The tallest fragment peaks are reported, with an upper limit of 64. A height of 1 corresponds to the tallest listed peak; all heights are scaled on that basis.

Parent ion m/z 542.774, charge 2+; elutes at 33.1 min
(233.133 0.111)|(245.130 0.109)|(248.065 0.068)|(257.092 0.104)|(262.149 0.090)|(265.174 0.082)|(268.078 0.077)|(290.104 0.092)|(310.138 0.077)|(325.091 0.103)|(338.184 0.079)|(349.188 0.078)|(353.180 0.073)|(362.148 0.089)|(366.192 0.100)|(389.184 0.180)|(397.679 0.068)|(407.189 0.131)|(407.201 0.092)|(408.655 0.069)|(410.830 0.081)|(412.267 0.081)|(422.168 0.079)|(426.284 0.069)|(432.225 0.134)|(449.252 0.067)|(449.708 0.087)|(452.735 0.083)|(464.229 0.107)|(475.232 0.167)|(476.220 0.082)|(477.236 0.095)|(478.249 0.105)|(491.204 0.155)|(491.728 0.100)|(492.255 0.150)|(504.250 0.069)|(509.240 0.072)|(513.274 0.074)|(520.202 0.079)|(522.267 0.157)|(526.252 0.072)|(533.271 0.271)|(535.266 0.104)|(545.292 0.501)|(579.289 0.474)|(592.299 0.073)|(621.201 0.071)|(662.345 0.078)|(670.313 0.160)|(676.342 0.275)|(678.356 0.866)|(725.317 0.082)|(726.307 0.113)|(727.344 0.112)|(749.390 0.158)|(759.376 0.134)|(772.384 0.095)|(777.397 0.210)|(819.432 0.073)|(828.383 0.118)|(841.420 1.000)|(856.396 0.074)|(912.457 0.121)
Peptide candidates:
  DKYVSGPYR: 99%
PTMs: none
Explained intensity: 33%
Protein match: Uncharacterized protein C18G6.12c (SPAC18G6.12c, Q10111)
Residues: 241-249
Measured neutral mass: 1083.533 Da
What each peak is:
338.18 → y2
389.18 → b3-H2O
407.19 → b3
475.23 → y4-NH3
492.26 → y4
579.29 → y5
678.36 → y6
841.42 → y7

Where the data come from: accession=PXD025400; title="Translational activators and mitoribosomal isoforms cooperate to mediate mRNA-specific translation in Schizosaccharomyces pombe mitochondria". organism=Schizosaccharomyces pombe 927. Experimental condition: material: mitochondria; extract: anti-cMyc immunoprecipitate. Digestion was done with trypsin. MS used: timsTOF Pro.